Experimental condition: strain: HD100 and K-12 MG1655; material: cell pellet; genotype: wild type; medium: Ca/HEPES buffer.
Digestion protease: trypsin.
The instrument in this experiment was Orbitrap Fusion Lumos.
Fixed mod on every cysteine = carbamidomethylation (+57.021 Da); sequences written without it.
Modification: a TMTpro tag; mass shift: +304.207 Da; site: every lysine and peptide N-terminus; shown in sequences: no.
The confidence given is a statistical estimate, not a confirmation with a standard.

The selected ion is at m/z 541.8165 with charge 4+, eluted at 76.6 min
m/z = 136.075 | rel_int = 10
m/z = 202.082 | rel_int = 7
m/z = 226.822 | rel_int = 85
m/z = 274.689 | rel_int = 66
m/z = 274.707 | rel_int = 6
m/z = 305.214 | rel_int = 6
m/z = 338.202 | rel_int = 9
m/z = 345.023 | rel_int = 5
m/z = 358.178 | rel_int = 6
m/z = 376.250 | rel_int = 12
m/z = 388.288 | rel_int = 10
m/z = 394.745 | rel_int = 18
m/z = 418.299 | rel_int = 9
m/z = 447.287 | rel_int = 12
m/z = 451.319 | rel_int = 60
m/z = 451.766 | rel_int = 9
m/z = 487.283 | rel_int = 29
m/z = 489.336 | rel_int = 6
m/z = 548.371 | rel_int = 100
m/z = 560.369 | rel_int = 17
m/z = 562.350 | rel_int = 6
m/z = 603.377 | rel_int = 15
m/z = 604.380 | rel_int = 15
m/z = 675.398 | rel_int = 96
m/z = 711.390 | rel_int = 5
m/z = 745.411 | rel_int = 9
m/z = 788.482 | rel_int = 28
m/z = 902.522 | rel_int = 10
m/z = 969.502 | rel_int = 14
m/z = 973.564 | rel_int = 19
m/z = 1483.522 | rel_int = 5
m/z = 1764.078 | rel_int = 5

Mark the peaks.
  451.319 y1 +K
  548.371 y2 +P
  274.689 y2^2+
  376.250 b1 +A
  447.287 b2 +A
  560.369 b3 +L
  675.398 b4 +D
  788.482 b5 +I
  902.522 b6 +N
  973.564 b7 +A
  487.283 y6-H2O^2+
  202.082 int. SN
  305.214 cleaved tag

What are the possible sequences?
1. AALDINAISNSEIPK [99%]